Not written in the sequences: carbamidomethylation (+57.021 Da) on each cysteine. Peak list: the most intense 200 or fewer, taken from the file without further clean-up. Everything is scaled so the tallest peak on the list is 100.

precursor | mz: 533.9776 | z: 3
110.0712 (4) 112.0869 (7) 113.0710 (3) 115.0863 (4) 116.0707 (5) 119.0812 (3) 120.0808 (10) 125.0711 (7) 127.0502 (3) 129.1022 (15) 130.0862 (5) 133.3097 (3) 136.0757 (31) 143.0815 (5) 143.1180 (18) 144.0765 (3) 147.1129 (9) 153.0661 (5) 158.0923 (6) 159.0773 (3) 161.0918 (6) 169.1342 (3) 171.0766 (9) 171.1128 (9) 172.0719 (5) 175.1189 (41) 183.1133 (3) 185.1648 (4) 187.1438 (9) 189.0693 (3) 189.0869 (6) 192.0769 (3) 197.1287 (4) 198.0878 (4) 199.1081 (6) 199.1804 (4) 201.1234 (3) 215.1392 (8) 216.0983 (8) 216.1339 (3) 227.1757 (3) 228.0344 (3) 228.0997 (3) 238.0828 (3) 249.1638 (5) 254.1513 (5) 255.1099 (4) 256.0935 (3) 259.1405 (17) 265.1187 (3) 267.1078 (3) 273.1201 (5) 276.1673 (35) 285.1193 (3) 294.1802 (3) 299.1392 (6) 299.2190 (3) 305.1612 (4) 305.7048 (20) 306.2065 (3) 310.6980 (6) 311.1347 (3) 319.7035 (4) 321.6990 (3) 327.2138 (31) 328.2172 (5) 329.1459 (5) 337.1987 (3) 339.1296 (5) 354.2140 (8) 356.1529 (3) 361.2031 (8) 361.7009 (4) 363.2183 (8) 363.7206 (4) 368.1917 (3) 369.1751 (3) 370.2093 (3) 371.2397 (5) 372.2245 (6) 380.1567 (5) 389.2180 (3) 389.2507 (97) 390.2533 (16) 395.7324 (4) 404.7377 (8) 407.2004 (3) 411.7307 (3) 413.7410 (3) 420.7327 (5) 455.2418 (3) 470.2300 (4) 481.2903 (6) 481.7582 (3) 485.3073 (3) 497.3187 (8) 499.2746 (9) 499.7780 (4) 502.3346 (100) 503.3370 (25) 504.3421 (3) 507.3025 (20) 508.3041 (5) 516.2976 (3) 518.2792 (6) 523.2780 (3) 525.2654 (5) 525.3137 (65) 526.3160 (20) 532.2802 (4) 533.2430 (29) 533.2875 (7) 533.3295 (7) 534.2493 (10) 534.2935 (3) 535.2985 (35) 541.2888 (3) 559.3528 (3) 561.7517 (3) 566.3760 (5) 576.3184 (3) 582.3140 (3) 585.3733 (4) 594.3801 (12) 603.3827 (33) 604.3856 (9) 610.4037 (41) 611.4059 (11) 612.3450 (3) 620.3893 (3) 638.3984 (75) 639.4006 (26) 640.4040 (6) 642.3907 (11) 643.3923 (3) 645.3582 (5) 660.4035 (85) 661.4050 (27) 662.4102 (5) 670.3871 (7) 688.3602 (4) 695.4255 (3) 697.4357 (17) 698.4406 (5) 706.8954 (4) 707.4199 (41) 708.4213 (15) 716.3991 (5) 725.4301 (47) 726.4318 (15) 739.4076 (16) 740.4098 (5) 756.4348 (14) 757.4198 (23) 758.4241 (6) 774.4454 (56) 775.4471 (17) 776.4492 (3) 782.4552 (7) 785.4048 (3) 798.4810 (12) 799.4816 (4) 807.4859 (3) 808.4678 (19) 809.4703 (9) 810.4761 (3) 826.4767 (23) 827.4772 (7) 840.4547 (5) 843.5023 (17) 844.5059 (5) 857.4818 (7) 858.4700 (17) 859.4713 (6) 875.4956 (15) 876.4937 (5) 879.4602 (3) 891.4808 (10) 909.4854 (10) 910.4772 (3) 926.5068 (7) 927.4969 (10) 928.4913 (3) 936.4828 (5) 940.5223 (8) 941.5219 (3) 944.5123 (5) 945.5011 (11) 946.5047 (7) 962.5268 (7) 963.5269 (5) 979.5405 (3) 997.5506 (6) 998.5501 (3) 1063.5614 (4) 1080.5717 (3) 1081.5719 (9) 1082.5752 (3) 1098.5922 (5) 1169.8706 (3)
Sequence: GIRPTLSTNGTLITR [secure, 99%]
Modifications: none
Chemical formula: C68H122N22O22
Monoisotopic mass: 1598.9104 Da
Precursor mass error: +0.4 ppm
Bond coverage: 12 of 14
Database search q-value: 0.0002
Measured neutral mass: 1598.911 Da
Explained peaks:
112.0869,R-NH3 immonium
143.1180,a2
144.0765,int(NG-CO)
158.0923,y1-NH3
159.0773,int(GT)
161.0918,int(ST-CO)
171.0766,int(ST-H2O)
171.1128,b2
172.0719,int(NG)
175.1189,y1
183.1133,int(LS-H2O)
187.1438,int(TL-CO)
189.0869,int(ST)
197.1287,int(TL-H2O)
198.0878,int(TN-H2O)
199.1081,int(PT)
199.1804,int(LI-CO)
201.1234,int(LS)
215.1392,int(TL)
216.0983,int(TN)
227.1757,int(LI)
255.1099,int(TNG-H2O)
259.1405,y2-NH3
273.1201,int(TNG)
276.1673,y2
299.2190,a3
310.6980,b6-H2O++
319.7035,b6++
321.6990,y6-H2O++
327.2138,b3
328.2172,b3 isotope
354.2140,b7-H2O++
363.2183,b7++
363.7206,b7++ isotope
371.2397,y3-H2O
372.2245,y3-NH3
389.2507,y3
390.2533,y3 isotope
404.7377,b8-H2O++
413.7410,b8++
485.3073,y4-NH3
497.3187,a5
499.2746,b10++
499.7780,b10++ isotope
502.3346,y4
503.3370,y4 isotope
504.3421,y4 2nd isotope
507.3025,b5-H2O
508.3041,b5-H2O isotope
525.3137,b5
526.3160,b5 isotope
541.2888,b11-NH3++
585.3733,y5-H2O
603.3827,y5
604.3856,y5 isotope
610.4037,a6
611.4059,a6 isotope
620.3893,b6-H2O
638.3984,b6
639.4006,b6 isotope
640.4040,b6 2nd isotope
642.3907,y6-H2O
643.3923,y6-H2O isotope
660.4035,y6
661.4050,y6 isotope
662.4102,y6 2nd isotope
697.4357,a7
698.4406,a7 isotope
706.8954,y13-NH3++
707.4199,b7-H2O
708.4213,b7-H2O isotope
725.4301,b7
726.4318,b7 isotope
756.4348,y7-H2O
757.4198,y7-NH3
758.4241,y7-NH3 isotope
774.4454,y7
775.4471,y7 isotope
776.4492,y7 2nd isotope
798.4810,a8
799.4816,a8 isotope
808.4678,b8-H2O
809.4703,b8-H2O isotope
810.4761,b8-H2O 2nd isotope
826.4767,b8
827.4772,b8 isotope
857.4818,y8-H2O
858.4700,y8-NH3
859.4713,y8-NH3 isotope
875.4956,y8
876.4937,y8 isotope
940.5223,b9
941.5219,b9 isotope
944.5123,y9-H2O
945.5011,y9-NH3
946.5047,y9-NH3 isotope
962.5268,y9
963.5269,y9 isotope
979.5405,b10-H2O
997.5506,b10
998.5501,b10 isotope
1080.5717,b11-H2O
1081.5719,b11-NH3
1082.5752,b11-NH3 isotope
1098.5922,b11

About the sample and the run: Enzymatic digestion was performed using trypsin. MS2 spectra: HCD, acquired on Orbitrap Exploris 480.